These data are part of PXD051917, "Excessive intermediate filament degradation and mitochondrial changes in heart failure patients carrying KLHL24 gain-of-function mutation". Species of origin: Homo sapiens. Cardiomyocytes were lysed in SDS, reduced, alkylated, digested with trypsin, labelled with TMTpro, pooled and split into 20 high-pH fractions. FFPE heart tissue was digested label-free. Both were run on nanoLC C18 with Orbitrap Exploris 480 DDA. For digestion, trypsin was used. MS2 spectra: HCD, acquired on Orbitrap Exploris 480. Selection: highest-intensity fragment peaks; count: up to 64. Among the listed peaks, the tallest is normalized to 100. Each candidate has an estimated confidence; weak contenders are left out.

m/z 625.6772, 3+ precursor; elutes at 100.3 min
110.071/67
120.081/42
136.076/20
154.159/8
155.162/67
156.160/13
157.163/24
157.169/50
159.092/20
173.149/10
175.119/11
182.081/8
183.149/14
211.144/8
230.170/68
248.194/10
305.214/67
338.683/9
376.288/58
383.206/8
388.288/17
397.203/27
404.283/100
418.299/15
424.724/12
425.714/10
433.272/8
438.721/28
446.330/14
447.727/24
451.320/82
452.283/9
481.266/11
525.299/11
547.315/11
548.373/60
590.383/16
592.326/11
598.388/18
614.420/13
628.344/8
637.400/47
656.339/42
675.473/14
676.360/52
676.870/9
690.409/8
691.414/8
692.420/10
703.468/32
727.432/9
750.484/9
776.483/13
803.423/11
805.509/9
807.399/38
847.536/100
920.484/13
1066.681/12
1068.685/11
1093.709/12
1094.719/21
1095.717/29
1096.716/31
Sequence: (+304.21)-QNEMIVEEFK(+304.21)
Certainty: confident, 99%
Mods: a TMTpro tag on the N-terminus and a TMTpro tag on K10
Elemental formula: C71[13C]14H137N15[15N]4O25S
Calculated mass: 1874.0105 Da
Explained intensity: 23%
Cleavages seen: 8 of 9
Stretches of unproven order: V6-E7
Fragment assignments: 451.320 [y1]; 305.214 [whole tag]; 676.360 [b3]; 656.339 [y8-NH3++]; 120.081 [immonium F]; 807.399 [b4]; 598.388 [y2]; 920.484 [b5]; 547.315 [b2]; 727.432 [y3]; 433.272 [b1]